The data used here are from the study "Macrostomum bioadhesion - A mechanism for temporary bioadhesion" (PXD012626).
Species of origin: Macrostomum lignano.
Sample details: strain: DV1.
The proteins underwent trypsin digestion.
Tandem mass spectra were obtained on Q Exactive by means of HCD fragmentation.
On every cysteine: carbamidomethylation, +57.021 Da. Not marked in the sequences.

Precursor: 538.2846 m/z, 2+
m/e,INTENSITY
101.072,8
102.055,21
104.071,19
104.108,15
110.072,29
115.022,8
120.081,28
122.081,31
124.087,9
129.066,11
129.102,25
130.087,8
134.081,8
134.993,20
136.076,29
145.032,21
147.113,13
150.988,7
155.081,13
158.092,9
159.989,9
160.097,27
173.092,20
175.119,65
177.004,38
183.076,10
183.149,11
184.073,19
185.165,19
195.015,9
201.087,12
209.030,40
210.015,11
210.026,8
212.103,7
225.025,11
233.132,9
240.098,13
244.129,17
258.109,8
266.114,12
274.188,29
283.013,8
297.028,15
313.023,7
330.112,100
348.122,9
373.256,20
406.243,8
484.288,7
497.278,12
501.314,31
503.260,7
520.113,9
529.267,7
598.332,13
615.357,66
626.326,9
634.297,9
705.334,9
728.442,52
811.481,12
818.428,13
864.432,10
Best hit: EAM[Oxidation]LNQVVR
Match confidence: confident, 99%
Mods: oxidation on M3
Chemical formula: C44H78N14O15S
Calculated monoisotopic mass: 1074.5492 Da
Matched intensity: 42%
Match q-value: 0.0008
Precursor neutral mass: 1074.555 Da
Explained peaks: 101.07 -> immonium Q, 102.06 -> a1, 158.09 -> y1-NH3, 173.09 -> a2, 175.12 -> y1, 183.08 -> b2-H2O, 201.09 -> b2, 274.19 -> y2, 330.11 -> b3-H2O, 348.12 -> b3, 373.26 -> y3, 484.29 -> y4-NH3, 501.31 -> y4, 598.33 -> y5-NH3, 615.36 -> y5, 728.44 -> y6, 811.48 -> y7-CH4SO